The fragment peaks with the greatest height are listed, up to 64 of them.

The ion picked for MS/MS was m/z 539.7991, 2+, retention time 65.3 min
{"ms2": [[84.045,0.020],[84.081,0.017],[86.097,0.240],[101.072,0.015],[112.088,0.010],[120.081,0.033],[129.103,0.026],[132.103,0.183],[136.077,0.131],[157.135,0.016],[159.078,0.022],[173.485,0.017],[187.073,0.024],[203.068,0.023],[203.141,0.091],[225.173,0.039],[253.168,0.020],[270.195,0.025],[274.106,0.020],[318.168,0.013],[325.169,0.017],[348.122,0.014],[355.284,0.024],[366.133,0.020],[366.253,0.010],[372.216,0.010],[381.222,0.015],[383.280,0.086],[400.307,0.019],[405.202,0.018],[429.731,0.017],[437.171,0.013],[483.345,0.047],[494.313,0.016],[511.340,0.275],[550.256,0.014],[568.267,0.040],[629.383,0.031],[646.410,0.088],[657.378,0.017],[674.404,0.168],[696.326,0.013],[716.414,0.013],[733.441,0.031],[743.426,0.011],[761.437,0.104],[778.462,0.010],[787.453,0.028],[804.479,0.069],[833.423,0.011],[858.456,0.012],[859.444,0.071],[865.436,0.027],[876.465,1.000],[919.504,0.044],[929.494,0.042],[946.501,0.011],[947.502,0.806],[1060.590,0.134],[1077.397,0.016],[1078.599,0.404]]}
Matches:
1. RLLQYSDAL (prob. 0.99)
Elemental formula: C48H79N13O15 | Matched intensity: 89% | Bonds covered: 7 of 8 | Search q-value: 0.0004 | Protein's organism: Homo sapiens | Neutral mass: 1077.584 Da
Fragment ions: imm. Q-NH3 84.045; imm. L/I 86.097; imm. Q 101.072; imm. R-NH3 112.088; y1 132.103; imm. Y 136.077; internal DA-CO 159.078; internal DA 187.073; internal SD 203.068; y2 203.141; b2-NH3 253.168; b2 270.195; internal SDA 274.106; y3 318.168; internal YSD-H2O 348.122; a3 355.284; internal YSD 366.133; b3-NH3 366.253; b6-H2O^2 372.216; b6^2 381.222; b3 383.280; y4 405.202; b7-H2O^2 429.731; internal YSDA 437.171; a4 483.345; b4-NH3 494.313; b4 511.340; y5-H2O 550.256; y5 568.267; a5 646.410; b5-NH3 657.378; b5 674.404; y6 696.326; a6 733.441; b6-H2O 743.426; b6 761.437; b7-H2O 858.456; b7-NH3 859.444; b7 876.465; a8 919.504; b8-H2O 929.494; b8 947.502; p 1078.599

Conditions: Taxon: Homo sapiens. Recorded for this sample: run type: fraction series; strain: SK-N-MC expressing HLA-A*02:01; material: cells; health: Ewing sarcoma; treatment: untreated; extract: HLA class I peptides (bb7.2 immunoprecipitation); fraction: 2. No digest: the peptides were measured without adding a protease. Note that the instrument was Orbitrap Fusion.